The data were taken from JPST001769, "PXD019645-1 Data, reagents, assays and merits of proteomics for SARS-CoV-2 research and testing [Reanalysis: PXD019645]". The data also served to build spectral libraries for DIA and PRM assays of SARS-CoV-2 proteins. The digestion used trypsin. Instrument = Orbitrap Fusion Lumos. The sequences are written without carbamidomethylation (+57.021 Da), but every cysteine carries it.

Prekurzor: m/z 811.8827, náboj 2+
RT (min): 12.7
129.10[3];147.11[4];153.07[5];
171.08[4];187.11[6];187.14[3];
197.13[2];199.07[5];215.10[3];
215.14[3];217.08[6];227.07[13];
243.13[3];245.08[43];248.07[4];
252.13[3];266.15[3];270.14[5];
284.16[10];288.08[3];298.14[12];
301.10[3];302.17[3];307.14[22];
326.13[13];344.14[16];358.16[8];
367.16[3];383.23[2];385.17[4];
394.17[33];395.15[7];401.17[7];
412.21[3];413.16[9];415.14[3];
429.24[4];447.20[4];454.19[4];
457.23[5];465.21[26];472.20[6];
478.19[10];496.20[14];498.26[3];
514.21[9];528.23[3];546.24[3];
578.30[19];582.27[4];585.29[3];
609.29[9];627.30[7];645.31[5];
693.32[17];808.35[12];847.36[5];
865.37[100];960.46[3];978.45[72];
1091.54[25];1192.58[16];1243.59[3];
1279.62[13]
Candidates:
1) EDVSTLIGDDLASCK, 99%
Monoisotopic mass: 1621.7505 Da; Precursor error: +0.2 ppm; Share of listed intensity explained: 79%; Precursor neutral mass: 1621.751 Da
Ions assigned: 129.10 y1-H2O, 147.11 y1, 187.11 int. VS, 187.14 int. TL-CO, 197.13 int. TL-H2O, 215.10 int. DV, 215.14 int. TL, 217.08 a2, 227.07 b2-H2O, 245.08 b2, 248.07 int. SC, 284.16 int. STL-H2O, 288.08 int. GDD, 302.17 int. STL, 307.14 y2, 326.13 b3-H2O, 344.14 b3, 394.17 y3, 401.17 int. IGDD, 413.16 b4-H2O, 447.20 y4-H2O, 465.21 y4, 514.21 b5-H2O, 578.30 y5, 627.30 b6-H2O, 645.31 b6, 693.32 y6, 808.35 y7, 847.36 y8-H2O, 865.37 y8, 978.45 y9, 1091.54 y10, 1192.58 y11, 1279.62 y12